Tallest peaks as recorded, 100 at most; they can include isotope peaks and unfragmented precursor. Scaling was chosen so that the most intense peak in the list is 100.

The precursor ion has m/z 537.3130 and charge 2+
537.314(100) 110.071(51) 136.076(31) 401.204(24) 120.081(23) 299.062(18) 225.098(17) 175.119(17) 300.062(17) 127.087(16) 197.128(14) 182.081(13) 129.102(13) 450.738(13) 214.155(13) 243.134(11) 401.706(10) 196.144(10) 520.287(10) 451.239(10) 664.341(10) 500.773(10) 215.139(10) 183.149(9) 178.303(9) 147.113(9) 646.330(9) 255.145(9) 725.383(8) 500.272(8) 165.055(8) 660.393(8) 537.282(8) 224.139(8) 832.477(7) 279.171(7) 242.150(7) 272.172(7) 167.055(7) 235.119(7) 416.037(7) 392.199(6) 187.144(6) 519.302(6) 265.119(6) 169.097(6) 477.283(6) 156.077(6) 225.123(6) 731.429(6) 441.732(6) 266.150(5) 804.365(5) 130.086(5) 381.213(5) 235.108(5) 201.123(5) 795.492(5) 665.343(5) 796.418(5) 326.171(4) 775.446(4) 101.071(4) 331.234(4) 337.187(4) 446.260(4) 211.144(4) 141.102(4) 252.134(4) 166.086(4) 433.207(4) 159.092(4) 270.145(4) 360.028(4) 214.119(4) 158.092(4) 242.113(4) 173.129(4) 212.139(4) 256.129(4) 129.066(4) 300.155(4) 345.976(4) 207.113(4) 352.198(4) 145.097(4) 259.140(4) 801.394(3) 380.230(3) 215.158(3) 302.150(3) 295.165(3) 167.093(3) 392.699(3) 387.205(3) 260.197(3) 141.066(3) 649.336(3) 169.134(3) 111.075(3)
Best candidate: QLTATLDAIK (good)
Elemental formula: C47H84N12O16; Error: -1.3 ppm; Bond coverage: 7 of 9; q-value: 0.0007; Observed mass: 1072.611 Da; Residues whose order the peaks leave open: Q1-L2, T5-L6
Peaks accounted for:
537.314	p^2+
129.102	y1-H2O
214.155	a2
147.113	y1
725.383	b7-H2O
660.393	y6
224.139	b2-H2O
832.477	y8
242.150	b2
225.123	b2-NH3
731.429	y7
130.086	y1-NH3
796.418	b8-H2O
326.171	b3-NH3
101.071	a1
331.234	y3
446.260	y4
215.158	a2 iso1
260.197	y2

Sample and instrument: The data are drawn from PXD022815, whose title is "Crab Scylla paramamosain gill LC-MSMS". Organism(s): Scylla paramamosain. Protease used: trypsin. The fragmentation method was HCD, and the measurements were made on Orbitrap Fusion Lumos.